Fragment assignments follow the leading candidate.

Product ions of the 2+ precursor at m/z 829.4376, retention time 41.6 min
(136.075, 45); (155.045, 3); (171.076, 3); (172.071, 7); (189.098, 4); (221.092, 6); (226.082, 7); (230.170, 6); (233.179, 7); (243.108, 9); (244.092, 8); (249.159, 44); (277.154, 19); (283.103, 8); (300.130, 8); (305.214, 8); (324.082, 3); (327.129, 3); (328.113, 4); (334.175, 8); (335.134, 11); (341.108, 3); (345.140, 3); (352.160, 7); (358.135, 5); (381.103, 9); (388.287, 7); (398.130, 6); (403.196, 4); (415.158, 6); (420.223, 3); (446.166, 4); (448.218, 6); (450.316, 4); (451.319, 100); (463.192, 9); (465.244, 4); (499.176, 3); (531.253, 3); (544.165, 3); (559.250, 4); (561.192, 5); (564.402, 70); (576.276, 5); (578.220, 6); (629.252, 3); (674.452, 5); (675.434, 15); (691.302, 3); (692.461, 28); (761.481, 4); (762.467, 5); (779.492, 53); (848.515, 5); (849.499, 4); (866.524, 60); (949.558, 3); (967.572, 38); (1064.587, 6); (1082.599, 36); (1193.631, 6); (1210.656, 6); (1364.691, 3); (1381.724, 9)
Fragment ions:
immonium Y	136.075
GN internal	172.071
YG internal	221.092
NQ internal	243.108
QD internal	244.092
a2	249.159
b2	277.154
GNQ internal	300.130
cleaved tag	305.214
QDT-H2O internal	327.129
b3	334.175
YGN internal	335.134
QDT internal	345.140
NQD internal	358.135
GNQD internal	415.158
a4	420.223
b4	448.218
y1	451.319
YGNQ internal	463.192
b5-NH3	559.250
y2	564.402
b5	576.276
y3-H2O	674.452
y3-NH3	675.434
b6	691.302
y3	692.461
y4-H2O	761.481
y4-NH3	762.467
y4	779.492
y5-H2O	848.515
y5-NH3	849.499
y5	866.524
y6-H2O	949.558
y6	967.572
y7-H2O	1064.587
y7	1082.599
y8-NH3	1193.631
y8	1210.656
y10-NH3	1364.691
y10	1381.724
Peptide matches: {"IYGNQDTSSQLK(+304.21)": 0.99}
Monoisotopic mass: 1656.8644 Da
Precursor error: -2.2 ppm
Cleavages seen: 10 of 11
Protein match: Inter-alpha-trypsin inhibitor heavy chain H2 (ITIH2, P19823)
Order not shown by the fragments: I1-Y2

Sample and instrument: The sample is from Homo sapiens. Protein cleavage by trypsin. Mass spectrometer: Orbitrap Exploris 480. Fragmentation method: HCD.